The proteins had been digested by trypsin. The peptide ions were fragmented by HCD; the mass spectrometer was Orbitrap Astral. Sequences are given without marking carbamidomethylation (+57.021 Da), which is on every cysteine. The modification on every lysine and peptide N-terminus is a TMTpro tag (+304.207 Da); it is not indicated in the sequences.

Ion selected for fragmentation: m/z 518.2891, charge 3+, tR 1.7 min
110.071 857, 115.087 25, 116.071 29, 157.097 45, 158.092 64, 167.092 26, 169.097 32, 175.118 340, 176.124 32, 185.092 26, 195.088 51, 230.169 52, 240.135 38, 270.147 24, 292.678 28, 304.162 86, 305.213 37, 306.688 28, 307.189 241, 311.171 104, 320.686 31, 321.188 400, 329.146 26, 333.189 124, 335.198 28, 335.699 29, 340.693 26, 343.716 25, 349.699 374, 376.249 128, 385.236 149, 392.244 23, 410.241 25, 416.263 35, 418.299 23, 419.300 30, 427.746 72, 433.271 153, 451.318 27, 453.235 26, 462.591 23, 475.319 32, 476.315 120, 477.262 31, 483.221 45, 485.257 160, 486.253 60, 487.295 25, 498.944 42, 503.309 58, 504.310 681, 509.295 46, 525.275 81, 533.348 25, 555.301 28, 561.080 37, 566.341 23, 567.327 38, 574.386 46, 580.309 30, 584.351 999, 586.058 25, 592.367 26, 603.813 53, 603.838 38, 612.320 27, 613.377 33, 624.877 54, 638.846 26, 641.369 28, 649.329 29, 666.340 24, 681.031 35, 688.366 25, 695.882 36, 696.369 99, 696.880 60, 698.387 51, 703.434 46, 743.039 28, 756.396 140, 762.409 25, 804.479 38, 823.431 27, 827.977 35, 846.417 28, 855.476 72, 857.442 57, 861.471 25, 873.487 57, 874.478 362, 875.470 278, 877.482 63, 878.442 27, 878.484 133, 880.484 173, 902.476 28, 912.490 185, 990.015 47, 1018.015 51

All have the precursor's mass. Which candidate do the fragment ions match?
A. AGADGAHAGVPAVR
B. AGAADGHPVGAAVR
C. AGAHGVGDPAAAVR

C fits best.

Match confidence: 99%
Peak identities: 110.07 [H immonium], 157.10 [internal GV], 158.09 [y1-NH3], 167.09 [internal HG-CO], 169.10 [internal PA], 175.12 [y1], 176.12 [y1 isotope], 195.09 [internal HG], 240.14 [internal PAA], 292.68 [y6 2+], 305.21 [whole tag], 311.17 [internal PAAA], 321.19 [b4 2+], 329.15 [internal GVGD], 340.69 [b5-H2O 2+], 349.70 [b5 2+], 376.25 [b1], 410.24 [internal PAAAV], 416.26 [y4], 427.75 [b7 2+], 433.27 [b2], 476.32 [a3], 485.26 [b8 2+], 487.30 [y5], 504.31 [b3], 525.28 [y11 2+], 567.33 [y6-NH3], 580.31 [y13-H2O 2+], 584.35 [y6], 613.38 [a4], 641.37 [b4], 698.39 [b5], 756.40 [y8], 855.48 [y9], 912.49 [y10]